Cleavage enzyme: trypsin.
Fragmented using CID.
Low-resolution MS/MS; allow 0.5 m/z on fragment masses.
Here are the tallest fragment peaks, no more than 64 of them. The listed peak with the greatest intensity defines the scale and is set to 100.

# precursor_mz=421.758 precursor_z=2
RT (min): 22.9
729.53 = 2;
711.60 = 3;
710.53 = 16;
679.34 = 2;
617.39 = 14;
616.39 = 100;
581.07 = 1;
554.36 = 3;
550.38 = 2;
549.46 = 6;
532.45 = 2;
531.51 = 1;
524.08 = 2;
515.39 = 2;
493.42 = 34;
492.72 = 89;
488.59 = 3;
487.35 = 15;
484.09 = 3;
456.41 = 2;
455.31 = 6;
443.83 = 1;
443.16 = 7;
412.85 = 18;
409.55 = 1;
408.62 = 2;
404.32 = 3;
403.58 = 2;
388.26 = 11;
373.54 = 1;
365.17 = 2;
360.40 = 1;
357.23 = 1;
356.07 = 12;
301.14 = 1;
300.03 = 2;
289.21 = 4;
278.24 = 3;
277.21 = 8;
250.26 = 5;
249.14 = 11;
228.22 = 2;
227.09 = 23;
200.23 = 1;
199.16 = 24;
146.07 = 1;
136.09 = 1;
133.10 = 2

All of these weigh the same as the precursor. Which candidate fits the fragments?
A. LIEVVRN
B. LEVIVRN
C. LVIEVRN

Which one? A, LIEVVRN. The b and y ions that match come to 12 for A, 10 for B and 9 for C.

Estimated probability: 99%
What each peak is:
616.39 → y5
199.16 → a2
227.09 → b2
412.85 → prec-H2O^2+
710.53 → b6
487.35 → y4
617.39 → y5 M+1
388.26 → y3
455.31 → b4
289.21 → y2
554.36 → b5
711.60 → b6 M+1
456.41 → b4 M+1